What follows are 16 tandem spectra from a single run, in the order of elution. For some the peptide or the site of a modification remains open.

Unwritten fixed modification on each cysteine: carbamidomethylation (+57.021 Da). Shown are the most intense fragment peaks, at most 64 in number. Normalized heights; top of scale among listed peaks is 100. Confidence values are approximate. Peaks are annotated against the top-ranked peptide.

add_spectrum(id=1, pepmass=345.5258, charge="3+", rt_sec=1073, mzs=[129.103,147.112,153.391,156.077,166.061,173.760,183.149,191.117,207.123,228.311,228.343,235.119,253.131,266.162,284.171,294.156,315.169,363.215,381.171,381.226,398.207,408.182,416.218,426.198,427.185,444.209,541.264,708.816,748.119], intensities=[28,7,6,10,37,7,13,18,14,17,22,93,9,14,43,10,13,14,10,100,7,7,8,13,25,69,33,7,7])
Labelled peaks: 129.103: y(1)-H2O; 147.112: y(1); 191.117: y(3)++; 207.123: int. PH-CO; 235.119: int. PH; 266.162: y(2)-H2O; 284.171: y(2); 315.169: b(3); 363.215: y(3)-H2O; 381.226: y(3); 416.218: a(4); 426.198: b(4)-H2O; 427.185: b(4)-NH3; 444.209: b(4); 541.264: b(5)
Sequence: KADEPLPHK - 99%
PTMs: none
Precursor error: -0.1 ppm
Intensity explained: 74%
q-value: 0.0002
Protein: Multifunctional fusion protein (msrAB, A0AAX2IZY8)
Position in protein: 358-366
Observed mass: 1033.556 Da

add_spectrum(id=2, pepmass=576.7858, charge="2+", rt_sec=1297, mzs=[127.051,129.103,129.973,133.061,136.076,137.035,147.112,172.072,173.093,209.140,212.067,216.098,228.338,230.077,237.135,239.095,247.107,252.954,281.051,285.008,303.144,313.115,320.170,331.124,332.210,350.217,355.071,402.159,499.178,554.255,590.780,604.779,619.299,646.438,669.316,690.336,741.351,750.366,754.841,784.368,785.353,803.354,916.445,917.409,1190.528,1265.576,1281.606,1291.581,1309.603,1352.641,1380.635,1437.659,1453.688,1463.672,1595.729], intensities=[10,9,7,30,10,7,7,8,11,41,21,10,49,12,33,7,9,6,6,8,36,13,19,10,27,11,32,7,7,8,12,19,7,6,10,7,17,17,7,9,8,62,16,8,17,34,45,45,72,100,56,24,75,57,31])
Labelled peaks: 129.103: y(1)-H2O; 147.112: y(1); 209.140: a(2); 237.135: b(2); 332.210: b(3)-H2O; 350.217: b(3); 785.353: y(8)-H2O; 803.354: y(8); 916.445: y(9); 917.409: b(9)-H2O
Sequence: HVIPGNDDSAK - 90%
PTMs: none
Precursor error: -0.0 ppm
Intensity explained: 18%
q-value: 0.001
Protein: Small ribosomal subunit protein uS2 (rpsB, A0AAX2J189)
Position in protein: 198-208
Observed mass: 1151.557 Da

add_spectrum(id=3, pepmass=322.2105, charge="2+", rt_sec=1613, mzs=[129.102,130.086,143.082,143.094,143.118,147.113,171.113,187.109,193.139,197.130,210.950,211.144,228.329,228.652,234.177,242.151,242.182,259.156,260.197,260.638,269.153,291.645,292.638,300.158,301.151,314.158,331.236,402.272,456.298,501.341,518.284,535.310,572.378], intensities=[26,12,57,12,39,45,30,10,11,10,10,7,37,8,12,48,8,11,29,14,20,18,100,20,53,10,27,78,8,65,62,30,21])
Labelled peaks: 129.102: y(1)-H2O; 130.086: y(1)-NH3; 143.082: b(2); 143.118: int. AV-CO; 147.113: y(1); 171.113: int. AV; 242.151: b(3); 260.197: y(2); 331.236: y(3); 402.272: y(4); 501.341: y(5); 572.378: y(6)
Sequence: AAVAALK - 99%
PTMs: none
Precursor error: -0.0 ppm
Intensity explained: 51%
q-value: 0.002
Protein: Dihydrolipoyllysine-residue succinyltransferase component of 2-oxoglutarate dehydrogenase complex (sucB, A0AAX2J5S3)
Position in protein: 231-237
Observed mass: 642.406 Da

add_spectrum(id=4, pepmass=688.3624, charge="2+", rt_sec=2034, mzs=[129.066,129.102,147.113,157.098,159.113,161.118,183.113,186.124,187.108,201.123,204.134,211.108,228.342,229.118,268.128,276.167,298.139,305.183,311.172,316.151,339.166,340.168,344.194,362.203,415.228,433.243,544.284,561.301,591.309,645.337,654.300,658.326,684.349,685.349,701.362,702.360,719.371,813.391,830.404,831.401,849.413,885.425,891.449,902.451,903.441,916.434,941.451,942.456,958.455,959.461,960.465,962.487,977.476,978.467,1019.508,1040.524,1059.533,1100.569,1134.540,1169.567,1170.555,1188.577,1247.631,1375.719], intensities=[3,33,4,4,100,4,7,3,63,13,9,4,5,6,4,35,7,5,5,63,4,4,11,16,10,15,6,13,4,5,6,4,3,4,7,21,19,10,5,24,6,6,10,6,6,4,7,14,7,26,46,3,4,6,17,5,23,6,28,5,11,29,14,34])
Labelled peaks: 276.167: y(2); 591.309: y(5); 891.449: y(8); 962.487: y(9); 1019.508: y(10); 1100.569: b(11); 1134.540: y(11); 1247.631: y(12); 1375.719: precursor
Sequence: KLDGASNVTVDTR - 90%
PTMs: none
Precursor error: -0.0 ppm
Intensity explained: 17%
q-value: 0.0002
Observed mass: 1374.710 Da

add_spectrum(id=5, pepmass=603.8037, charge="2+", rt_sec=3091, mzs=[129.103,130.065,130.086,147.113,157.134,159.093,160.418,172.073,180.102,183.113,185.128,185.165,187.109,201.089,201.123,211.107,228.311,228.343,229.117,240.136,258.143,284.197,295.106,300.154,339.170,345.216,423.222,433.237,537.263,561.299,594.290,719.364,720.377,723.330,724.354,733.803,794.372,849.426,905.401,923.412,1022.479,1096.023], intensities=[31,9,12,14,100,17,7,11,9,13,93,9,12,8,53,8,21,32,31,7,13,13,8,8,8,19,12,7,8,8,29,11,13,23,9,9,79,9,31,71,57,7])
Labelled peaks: 129.103: y(1)-H2O; 130.086: y(1)-NH3; 147.113: y(1); 157.134: a(2); 172.073: int. GN; 185.128: b(2); 201.089: int. EA; 201.123: int. VE-CO; 211.107: int. VE-H2O; 229.117: int. VE; 258.143: y(2)-H2O; 284.197: b(3); 300.154: int. VEA; 423.222: y(3); 537.263: y(4); 594.290: y(5); 723.330: y(6); 794.372: y(7); 905.401: y(8)-H2O; 923.412: y(8); 1022.479: y(9)
Sequence: ALVEAEGNFEK - 99%
PTMs: none
Precursor error: +0.0 ppm
Intensity explained: 74%
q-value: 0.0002
Protein: Elongation factor Ts (tsf, A0AAX2J2T0)
Position in protein: 26-36
Observed mass: 1205.593 Da

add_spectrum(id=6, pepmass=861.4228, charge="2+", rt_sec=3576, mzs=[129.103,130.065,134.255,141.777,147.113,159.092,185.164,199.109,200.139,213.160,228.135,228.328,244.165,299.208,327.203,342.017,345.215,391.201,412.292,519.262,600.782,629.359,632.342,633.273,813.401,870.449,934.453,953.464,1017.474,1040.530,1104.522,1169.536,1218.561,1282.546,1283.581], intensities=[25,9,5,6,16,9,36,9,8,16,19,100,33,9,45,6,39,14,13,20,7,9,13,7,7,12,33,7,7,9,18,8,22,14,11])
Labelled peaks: 129.103: y(1)-H2O; 147.113: y(1); 185.164: a(2); 213.160: b(2); 228.135: int. GGI; 244.165: y(2); 299.208: a(4); 327.203: b(4); 391.201: y(3); 519.262: y(4); 632.342: y(5); 633.273: y(11)-NH3++; 870.449: y(8)-CH4SO; 934.453: y(8); 1104.522: y(10)-CH4SO; 1218.561: y(11)-CH4SO; 1282.546: y(11)
Sequence: IVGGINSM[Oxidation]GNMIQM[Oxidation]PK - 98%
PTMs: oxidation on M8 and oxidation on M14
Precursor error: +0.0 ppm
Intensity explained: 57%
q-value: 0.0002
Observed mass: 1720.831 Da

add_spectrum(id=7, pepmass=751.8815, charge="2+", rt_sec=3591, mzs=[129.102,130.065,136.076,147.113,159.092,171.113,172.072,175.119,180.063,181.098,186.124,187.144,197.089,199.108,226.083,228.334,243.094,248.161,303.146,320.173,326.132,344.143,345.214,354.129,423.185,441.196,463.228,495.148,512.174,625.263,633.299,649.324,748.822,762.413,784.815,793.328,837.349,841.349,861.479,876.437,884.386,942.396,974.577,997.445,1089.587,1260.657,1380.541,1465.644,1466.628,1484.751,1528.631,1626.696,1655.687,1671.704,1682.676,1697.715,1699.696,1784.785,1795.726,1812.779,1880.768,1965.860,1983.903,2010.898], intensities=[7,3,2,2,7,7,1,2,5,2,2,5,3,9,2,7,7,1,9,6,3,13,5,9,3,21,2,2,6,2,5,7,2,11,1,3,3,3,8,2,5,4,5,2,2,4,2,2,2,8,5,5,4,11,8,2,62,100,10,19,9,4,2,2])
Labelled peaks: 175.119: y(1); 226.083: b(2)-NH3; 463.228: y(4); 512.174: b(5)-NH3; 625.263: b(6)-NH3; 649.324: y(6); 762.413: y(7); 861.479: y(8); 974.577: y(9); 1089.587: y(10); 1260.657: y(12)
Sequence: QNGNDLVLSVSNSR - 90%
PTMs: none
Precursor error: -0.0 ppm
Intensity explained: 10%
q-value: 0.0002
Protein: Serralysin (NCTC10529_01671, A0AAX2J4U5)
Position in protein: 1023-1036
Observed mass: 1501.748 Da

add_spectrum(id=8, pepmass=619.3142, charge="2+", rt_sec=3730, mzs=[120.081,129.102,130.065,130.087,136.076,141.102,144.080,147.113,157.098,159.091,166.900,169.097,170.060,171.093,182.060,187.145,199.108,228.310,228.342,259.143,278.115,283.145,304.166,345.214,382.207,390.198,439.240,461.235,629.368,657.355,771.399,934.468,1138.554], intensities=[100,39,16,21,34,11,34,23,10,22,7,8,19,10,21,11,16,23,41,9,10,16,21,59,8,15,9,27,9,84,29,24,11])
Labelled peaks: 120.081: Imm-F; 129.102: a(2); 130.087: y(1)-NH3; 136.076: Imm-Y; 147.113: y(1); 157.098: b(2); 278.115: int. YN; 304.166: b(3); 382.207: int. NPVA; 390.198: y(3); 461.235: y(4); 657.355: y(6); 771.399: y(7); 934.468: y(8); 1138.554: y(10)
Sequence: VGFYNPVANEK - 99%
PTMs: none
Precursor error: -0.0 ppm
Intensity explained: 57%
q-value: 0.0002
Protein: Small ribosomal subunit protein bS16 (rpsP, A0AAX2J1I3)
Position in protein: 36-46
Observed mass: 1236.614 Da

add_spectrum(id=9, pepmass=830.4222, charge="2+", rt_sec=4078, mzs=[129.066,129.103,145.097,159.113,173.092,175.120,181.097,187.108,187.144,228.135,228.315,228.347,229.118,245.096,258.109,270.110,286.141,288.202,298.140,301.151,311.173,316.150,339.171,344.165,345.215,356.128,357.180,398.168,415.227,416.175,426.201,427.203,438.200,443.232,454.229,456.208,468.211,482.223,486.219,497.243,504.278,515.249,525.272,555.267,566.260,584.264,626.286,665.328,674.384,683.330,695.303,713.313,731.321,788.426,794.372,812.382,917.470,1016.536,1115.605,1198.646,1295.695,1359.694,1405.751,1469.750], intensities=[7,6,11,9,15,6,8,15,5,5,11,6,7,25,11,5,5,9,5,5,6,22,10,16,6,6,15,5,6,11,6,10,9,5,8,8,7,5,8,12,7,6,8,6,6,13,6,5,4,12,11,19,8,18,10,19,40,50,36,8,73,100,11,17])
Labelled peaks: 145.097: a(2); 173.092: b(2); 175.120: y(1); 288.202: y(2); 298.140: int. VSE-H2O; 301.151: b(3); 316.150: int. VSE; 344.165: int. PM[Oxidation]V; 443.232: int. PM[Oxidation]VV; 504.278: y(4); 674.384: y(6); 788.426: y(7); 917.470: y(8); 1016.536: y(9); 1115.605: y(10); 1198.646: y(11)-CH4SO; 1295.695: y(12)-CH4SO; 1359.694: y(12); 1469.750: y(13)-H2O
Sequence: TAQPM[Oxidation]VVENAVSEIR - 99%
PTMs: oxidation on M5
Precursor error: +0.0 ppm
Intensity explained: 53%
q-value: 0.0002
Protein: LysM domain/BON superfamily protein (NCTC10529_01113, A0AAX2J3G1)
Position in protein: 239-253
Observed mass: 1658.830 Da

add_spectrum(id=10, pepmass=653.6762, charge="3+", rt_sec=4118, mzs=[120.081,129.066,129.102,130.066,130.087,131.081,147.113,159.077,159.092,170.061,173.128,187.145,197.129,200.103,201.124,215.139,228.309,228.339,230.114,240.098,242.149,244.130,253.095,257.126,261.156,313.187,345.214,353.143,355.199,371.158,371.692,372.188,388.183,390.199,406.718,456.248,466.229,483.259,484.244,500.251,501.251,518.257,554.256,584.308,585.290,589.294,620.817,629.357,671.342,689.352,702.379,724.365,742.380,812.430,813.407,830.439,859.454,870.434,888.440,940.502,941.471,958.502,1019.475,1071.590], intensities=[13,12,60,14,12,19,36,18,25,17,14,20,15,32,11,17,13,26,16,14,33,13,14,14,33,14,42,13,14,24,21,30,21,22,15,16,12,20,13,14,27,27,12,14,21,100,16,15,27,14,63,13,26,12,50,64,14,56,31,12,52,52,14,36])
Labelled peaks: 129.102: y(1)-H2O; 130.087: y(1)-NH3; 131.081: y(2)++; 147.113: y(1); 159.077: int. TG; 187.145: int. TI-CO; 197.129: int. TI-H2O; 200.103: int. AQ; 215.139: int. TI; 230.114: b(2); 242.149: int. QL; 244.130: y(2)-NH3; 257.126: int. QQ; 261.156: y(2); 313.187: int. AQL; 371.158: b(4)-NH3; 372.188: y(3)-H2O; 388.183: b(4); 390.199: y(3); 406.718: y(7)-H2O++; 483.259: b(5)-H2O; 484.244: b(5)-NH3; 500.251: y(4)-H2O; 518.257: y(4); 584.308: b(6)-H2O; 585.290: b(6)-NH3; 589.294: y(5); 671.342: b(7)-H2O; 689.352: b(7); 702.379: y(6); 742.380: b(8)-H2O; 812.430: y(7)-H2O; 813.407: y(7)-NH3; 830.439: y(7); 870.434: b(9)-H2O; 888.440: b(9); 941.471: y(8)-NH3; 958.502: y(8); 1071.590: y(9)
Sequence: QTGTITSAQLQQLAQENK - 99%
PTMs: none
Precursor error: -0.1 ppm
Intensity explained: 74%
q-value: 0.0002
Observed mass: 1958.007 Da

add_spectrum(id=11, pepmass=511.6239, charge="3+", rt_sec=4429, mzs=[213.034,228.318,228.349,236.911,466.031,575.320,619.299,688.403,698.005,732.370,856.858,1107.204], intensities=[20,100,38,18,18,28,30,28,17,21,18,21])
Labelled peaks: 575.320: b(5); 619.299: y(5); 688.403: b(6); 732.370: y(6)
Sequence: KPYSVILLDEVEK - 90%
PTMs: none
Precursor error: +0.1 ppm
Intensity explained: 30%
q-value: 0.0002
Protein: Chaperone protein ClpB (clpB, A0AAX2J6K0)
Position in protein: 671-683
Observed mass: 1531.850 Da

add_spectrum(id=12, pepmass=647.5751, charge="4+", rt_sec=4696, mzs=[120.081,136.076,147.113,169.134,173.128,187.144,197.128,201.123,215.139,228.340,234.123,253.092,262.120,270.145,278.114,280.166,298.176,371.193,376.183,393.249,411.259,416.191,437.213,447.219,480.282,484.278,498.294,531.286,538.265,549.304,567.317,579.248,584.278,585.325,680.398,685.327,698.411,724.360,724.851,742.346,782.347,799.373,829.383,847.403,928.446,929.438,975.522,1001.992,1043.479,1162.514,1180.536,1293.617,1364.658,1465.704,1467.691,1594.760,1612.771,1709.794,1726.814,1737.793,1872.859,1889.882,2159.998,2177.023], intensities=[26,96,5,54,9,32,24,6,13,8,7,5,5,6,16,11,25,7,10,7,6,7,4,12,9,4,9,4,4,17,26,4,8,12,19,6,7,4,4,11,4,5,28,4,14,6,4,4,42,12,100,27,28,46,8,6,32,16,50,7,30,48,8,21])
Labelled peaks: 120.081: Imm-F; 136.076: Imm-Y; 147.113: y(1); 549.304: y(5)-H2O; 567.317: y(5); 680.398: y(6); 1889.882: b(16)-H2O; 2159.998: b(19)-NH3; 2177.023: b(19)
Sequence: FM[Oxidation]YEYSINYGQAPLTLLVGYTK - 60%
Observed mass: 2586.271 Da

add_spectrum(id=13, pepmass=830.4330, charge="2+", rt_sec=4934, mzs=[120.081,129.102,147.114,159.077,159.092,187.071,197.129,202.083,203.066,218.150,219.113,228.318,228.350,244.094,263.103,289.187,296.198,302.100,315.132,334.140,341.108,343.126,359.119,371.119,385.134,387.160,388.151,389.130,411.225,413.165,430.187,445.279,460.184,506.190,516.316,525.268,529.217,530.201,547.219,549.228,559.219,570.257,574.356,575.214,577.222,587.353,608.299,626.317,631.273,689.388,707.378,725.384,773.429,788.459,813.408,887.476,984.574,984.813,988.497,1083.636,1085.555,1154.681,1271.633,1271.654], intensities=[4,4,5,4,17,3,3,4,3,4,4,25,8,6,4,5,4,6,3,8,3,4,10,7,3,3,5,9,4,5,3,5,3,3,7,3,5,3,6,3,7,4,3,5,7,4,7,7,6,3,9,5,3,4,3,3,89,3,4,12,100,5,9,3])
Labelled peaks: 120.081: Imm-F; 129.102: y(1)-H2O; 147.114: y(1); 244.094: b(3); 296.198: int. VPV; 302.100: int. GED; 334.140: int. DFA; 341.108: b(4)-H2O; 359.119: b(4); 411.225: int. PVVD; 506.190: b(5); 525.268: int. PVVDN; 549.228: a(6); 559.219: b(6)-H2O; 574.356: y(5); 577.222: b(6); 626.317: int. PVVDNT; 689.388: y(6); 788.459: y(7); 984.574: y(9); 1083.636: y(10); 1154.681: y(11)
Sequence: GGEDFAVPVVDNTVIK - 99%
PTMs: none
Precursor error: -0.1 ppm
Intensity explained: 39%
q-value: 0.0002
Protein: Peptidyl-prolyl cis-trans isomerase (fkpA, A0AAX2J548)
Position in protein: 185-200
Observed mass: 1658.851 Da

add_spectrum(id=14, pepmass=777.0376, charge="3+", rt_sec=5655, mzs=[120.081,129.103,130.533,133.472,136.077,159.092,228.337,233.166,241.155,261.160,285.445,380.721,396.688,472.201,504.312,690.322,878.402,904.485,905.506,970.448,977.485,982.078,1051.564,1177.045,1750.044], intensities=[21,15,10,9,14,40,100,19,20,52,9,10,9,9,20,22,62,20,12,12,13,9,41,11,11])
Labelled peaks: 120.081: Imm-F; 136.077: Imm-Y; 159.092: Imm-W; 690.322: y(5); 878.402: y(7); 977.485: y(8)
Sequence: GTTFTYGDIPADLVSTAEEWR - 60%
Observed mass: 2328.091 Da

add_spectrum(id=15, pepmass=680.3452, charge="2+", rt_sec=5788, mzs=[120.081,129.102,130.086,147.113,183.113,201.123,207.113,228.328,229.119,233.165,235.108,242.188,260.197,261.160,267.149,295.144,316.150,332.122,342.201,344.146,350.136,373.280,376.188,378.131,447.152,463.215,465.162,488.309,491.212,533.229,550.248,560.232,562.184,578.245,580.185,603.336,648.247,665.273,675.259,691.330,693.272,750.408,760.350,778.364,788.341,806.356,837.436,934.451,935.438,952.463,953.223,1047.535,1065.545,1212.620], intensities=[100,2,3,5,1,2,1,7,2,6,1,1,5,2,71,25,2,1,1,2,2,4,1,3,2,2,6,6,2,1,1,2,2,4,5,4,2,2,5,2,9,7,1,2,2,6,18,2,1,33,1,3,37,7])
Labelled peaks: 120.081: Imm-F; 129.102: y(1)-H2O; 130.086: y(1)-NH3; 147.113: y(1); 201.123: int. LD-CO; 207.113: int. SF-CO; 229.119: int. LD; 233.165: int. FL-CO; 235.108: int. SF; 242.188: y(2)-H2O; 260.197: y(2); 261.160: int. FL; 267.149: a(2); 295.144: b(2); 316.150: int. LDS; 332.122: int. DSF-H2O; 342.201: int. DLL; 344.146: int. DDL; 350.136: int. DSF; 373.280: y(3); 376.188: int. FLD; 378.131: int. FDD; 465.162: int. DSFD; 488.309: y(4); 491.212: int. FDDL; 603.336: y(5); 750.408: y(6); 837.436: y(7); 934.451: y(8)-H2O; 935.438: y(8)-NH3; 952.463: y(8); 1047.535: y(9)-H2O; 1065.545: y(9); 1212.620: y(10)
Sequence: FFLDSFDDLLK - 99%
PTMs: none
Precursor error: +0.0 ppm
Intensity explained: 86%
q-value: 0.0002
Protein: Small GTP-binding protein domain (NCTC10529_00273, A0AAX2J0Z0)
Position in protein: 106-116
Observed mass: 1358.676 Da

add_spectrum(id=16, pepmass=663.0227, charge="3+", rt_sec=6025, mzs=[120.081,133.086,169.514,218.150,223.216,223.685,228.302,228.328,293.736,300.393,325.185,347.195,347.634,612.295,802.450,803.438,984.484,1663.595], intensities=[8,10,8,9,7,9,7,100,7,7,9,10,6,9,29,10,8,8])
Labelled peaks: 120.081: Imm-F; 218.150: y(2); 325.185: int. PNL; 347.195: y(3); 612.295: b(6); 802.450: y(7)
Sequence: TADPNLAFELIGLWVEAK - 60%
Observed mass: 1986.046 Da

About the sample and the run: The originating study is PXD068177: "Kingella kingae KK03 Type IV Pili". The origin of the sample is Kingella kingae PYKK081. Proteomic identification of proteins in purified type IV pili from wild-type Kingella kingae strain KK03, used to find the minor pilins that make up the pilus. A single pilus preparation was analysed; the rest of the study used genetics, adherence, motility and transformation assays. Pili sheared from plate-grown bacteria, ultracentrifuged and ammonium sulfate precipitated; PreOmics iST in-solution LysC/trypsin digestion; nano UPLC on Orbitrap Exploris 480, data-dependent acquisition; MaxQuant search. The sample: strain: KK03; genotype: wild type; material: purified type IV pili; medium: chocolate agar. Proteolysis: trypsin. Measured on Orbitrap Exploris 480.